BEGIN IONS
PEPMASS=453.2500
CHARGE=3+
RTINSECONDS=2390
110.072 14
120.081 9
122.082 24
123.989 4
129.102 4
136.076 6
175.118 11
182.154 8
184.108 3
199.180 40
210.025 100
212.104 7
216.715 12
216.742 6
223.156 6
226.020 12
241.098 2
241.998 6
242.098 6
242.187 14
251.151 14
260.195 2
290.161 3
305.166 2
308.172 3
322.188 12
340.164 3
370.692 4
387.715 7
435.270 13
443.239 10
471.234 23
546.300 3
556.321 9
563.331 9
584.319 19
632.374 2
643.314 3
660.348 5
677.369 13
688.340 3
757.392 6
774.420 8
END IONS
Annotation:
| m/z | ion |
|---|---|
| 175.118 | y1 |
| 322.188 | y2 |
| 435.270 | y3 |
| 563.331 | y4 |
| 677.369 | y5 |
| 774.420 | y6 |
| 387.715 | y6 2+ |
| 251.151 | b2 |
| 308.172 | b3 |
| 471.234 | b4 |
| 584.319 | b5 |
| 305.166 | y2-NH3 |
| 546.300 | y4-NH3 |
| 660.348 | y5-NH3 |
| 757.392 | y6-NH3 |
| 290.161 | b3-H2O |
| 223.156 | a2 |
| 443.239 | a4 |
| 556.321 | a5 |
| 110.072 | imm H |
| 120.081 | imm F |
| 136.076 | imm Y |
Candidate: HLGYLPNQLFR
Confidence in the match: very high
Modified residues: none; Elemental formula: C64H96N18O15; Calculated monoisotopic mass: 1356.7303 Da; Error: -1.5 ppm; Matched intensity: 44%; Backbone bonds with an ion: 9 of 10; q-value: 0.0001; Protein's organism: Homo sapiens; Measured neutral mass: 1356.728 Da; Residues the ladder does not order: H1-L2

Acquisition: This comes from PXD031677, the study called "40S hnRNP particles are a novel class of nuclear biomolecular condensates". Species of origin: Homo sapiens. Cleaved with trypsin.